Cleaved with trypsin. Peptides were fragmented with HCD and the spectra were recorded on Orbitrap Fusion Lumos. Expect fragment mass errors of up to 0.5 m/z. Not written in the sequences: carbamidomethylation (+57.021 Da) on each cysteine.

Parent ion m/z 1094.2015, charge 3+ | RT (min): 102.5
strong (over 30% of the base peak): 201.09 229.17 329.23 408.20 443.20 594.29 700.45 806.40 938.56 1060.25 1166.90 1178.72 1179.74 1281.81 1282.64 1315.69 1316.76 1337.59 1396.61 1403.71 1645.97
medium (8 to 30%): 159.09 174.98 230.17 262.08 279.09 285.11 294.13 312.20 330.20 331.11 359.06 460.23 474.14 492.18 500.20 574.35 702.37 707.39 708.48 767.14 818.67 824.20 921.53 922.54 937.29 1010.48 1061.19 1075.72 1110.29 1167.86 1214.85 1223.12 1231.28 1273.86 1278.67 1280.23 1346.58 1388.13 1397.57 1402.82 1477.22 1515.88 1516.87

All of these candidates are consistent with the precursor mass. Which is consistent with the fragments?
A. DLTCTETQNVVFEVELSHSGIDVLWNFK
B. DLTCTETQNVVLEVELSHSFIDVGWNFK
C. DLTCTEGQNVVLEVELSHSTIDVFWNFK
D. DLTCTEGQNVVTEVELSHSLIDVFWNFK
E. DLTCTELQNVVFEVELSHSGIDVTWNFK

Which one? A, DLTCTETQNVVFEVELSHSGIDVLWNFK.

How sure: 0.99
What each peak is: 229.17 b2 | 201.09 a2 | 1060.25 y18^2+ | 1396.61 y24^2+ | 1166.90 y20^2+ | 594.29 y4 | 1178.72 y10 | 1316.76 y11 iso1 | 408.20 y3 | 1315.69 y11 | 1179.74 y10 iso1 | 806.40 y6 | 312.20 b3-H2O | 937.29 y16^2+ | 1010.48 y17^2+ | 1402.82 y12 | 294.13 y2 | 707.39 y5 | 921.53 y7 | 1516.87 y13 iso1 | 159.09 imm(W) | 1515.88 y13 | 1278.67 b23-H2O^2+